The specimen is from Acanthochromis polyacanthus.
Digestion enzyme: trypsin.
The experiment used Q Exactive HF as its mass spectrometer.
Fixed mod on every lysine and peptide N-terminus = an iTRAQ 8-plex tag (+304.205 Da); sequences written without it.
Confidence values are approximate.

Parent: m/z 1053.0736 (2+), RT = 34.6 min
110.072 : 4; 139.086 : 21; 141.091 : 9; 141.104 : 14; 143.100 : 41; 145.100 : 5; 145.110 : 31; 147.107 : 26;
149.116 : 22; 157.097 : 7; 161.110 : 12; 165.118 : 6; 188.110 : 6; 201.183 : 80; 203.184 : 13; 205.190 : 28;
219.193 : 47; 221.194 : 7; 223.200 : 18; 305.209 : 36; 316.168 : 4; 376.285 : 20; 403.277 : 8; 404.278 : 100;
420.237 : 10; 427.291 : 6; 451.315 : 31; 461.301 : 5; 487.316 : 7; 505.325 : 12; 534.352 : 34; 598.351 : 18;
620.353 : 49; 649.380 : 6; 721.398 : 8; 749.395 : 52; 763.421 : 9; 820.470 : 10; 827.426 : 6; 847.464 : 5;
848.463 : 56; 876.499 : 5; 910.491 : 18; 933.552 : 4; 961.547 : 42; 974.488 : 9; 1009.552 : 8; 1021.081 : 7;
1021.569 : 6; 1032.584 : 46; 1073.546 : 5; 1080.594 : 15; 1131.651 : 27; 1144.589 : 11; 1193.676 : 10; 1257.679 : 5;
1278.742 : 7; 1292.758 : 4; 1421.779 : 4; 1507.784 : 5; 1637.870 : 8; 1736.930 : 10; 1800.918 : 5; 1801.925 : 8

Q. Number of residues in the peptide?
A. Residues: 13.

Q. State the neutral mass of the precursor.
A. 2104.133 Da. Working: subtract the proton mass 1.00728 from the m/z, then multiply by 2.

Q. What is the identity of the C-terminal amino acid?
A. Lysine [K].

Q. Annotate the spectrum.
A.
m/z 305.209: intact tag
m/z 376.285: a1
m/z 404.278: b1
m/z 451.315: y1
m/z 487.316: b2-H2O
m/z 505.325: b2
m/z 534.352: y2-CH4SO
m/z 598.351: y2
m/z 620.353: b3
m/z 649.380: y3-CH4SO
m/z 721.398: a4
m/z 749.395: b4
m/z 763.421: y4-CH4SO
m/z 820.470: a5
m/z 827.426: y4
m/z 848.463: b5
m/z 910.491: y5-CH4SO
m/z 933.552: a6
m/z 961.547: b6
m/z 974.488: y5
m/z 1009.552: y6-CH4SO
m/z 1032.584: b7
m/z 1073.546: y6
m/z 1080.594: y7-CH4SO
m/z 1131.651: b8
m/z 1144.589: y7
m/z 1193.676: y8-CH4SO
m/z 1257.679: y8
m/z 1421.779: y10-CH4SO
m/z 1507.784: b11
m/z 1637.870: y12-CH4SO

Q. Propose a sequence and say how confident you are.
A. VTDEVIAVFNDM(+15.99)K
Conf.: 0.99

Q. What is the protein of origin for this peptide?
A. Cofilin 1 (A0A3Q1EH62), residues 12 to 24 (shared; other genes: 1).

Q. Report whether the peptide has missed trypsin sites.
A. None were missed.

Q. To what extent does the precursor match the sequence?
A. The calculated value is m/z 1053.0741, and the resulting error is -0.4 ppm.

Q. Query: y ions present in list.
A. y1, y2, y4, y5, y6, y7 and y8.